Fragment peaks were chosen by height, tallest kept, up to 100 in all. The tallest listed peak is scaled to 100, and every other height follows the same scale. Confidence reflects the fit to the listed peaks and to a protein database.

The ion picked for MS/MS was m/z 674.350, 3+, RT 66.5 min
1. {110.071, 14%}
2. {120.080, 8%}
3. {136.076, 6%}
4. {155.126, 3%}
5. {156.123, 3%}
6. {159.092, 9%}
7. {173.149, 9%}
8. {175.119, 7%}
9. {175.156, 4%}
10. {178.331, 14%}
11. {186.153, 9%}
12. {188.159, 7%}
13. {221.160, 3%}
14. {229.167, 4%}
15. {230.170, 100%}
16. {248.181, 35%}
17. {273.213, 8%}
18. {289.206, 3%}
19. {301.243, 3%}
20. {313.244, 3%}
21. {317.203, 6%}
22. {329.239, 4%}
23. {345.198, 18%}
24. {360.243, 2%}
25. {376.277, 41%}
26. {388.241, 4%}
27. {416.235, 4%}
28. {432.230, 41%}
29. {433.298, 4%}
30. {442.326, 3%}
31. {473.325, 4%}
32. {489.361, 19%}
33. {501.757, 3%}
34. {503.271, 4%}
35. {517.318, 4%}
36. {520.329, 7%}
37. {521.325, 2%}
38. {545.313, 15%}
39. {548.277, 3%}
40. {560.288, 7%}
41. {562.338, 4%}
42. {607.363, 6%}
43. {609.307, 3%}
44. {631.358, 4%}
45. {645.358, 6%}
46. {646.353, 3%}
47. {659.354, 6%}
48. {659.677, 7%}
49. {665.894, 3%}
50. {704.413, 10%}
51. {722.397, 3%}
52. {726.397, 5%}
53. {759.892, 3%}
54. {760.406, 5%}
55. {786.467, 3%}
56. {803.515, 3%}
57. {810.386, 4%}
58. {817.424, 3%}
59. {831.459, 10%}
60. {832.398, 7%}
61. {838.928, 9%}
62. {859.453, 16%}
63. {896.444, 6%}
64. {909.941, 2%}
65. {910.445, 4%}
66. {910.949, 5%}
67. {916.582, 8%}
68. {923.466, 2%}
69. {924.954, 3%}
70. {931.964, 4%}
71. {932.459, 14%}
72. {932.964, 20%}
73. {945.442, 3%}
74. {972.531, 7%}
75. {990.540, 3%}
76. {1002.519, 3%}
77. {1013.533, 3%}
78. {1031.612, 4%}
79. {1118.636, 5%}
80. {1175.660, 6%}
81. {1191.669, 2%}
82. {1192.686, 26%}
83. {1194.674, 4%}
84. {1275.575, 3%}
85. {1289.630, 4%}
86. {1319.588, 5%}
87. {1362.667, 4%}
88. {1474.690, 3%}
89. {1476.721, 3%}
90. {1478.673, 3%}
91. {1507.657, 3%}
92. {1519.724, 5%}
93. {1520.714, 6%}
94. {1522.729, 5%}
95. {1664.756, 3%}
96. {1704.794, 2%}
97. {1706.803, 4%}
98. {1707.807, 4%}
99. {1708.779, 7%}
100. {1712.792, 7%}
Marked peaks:
175.119: y1 +R
932.459: y8
1362.667: y12
1476.721: y13 +N
838.928: y15++ +LS
345.198: b1 +(tmt)-D
545.313: b3 +LS
659.354: b4 +N
317.203: a1
517.318: a3
631.358: a4
136.076: immonium Y
230.170: tag ion
Peptide call: (tmt)-DLSNLPYGDLTEIGER 0.80; alternatively another sequence or form 0.20
Observed mass: 2020.028 Da

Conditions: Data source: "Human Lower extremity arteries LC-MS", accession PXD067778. Sample origin: Homo sapiens. The study screens proteins in lower extremity arteries from patients with type 2 diabetes and from non-diabetic controls to find therapeutic targets for diabetic vascular complications. Three diabetic and three control artery samples, obtained at amputation, were labelled with a 6-plex TMT and measured together in repeated injections. Experimental condition: material: lower extremity artery. The protein sample was treated with trypsin for digestion. How were the spectra acquired? On TripleTOF 5600, using HCD.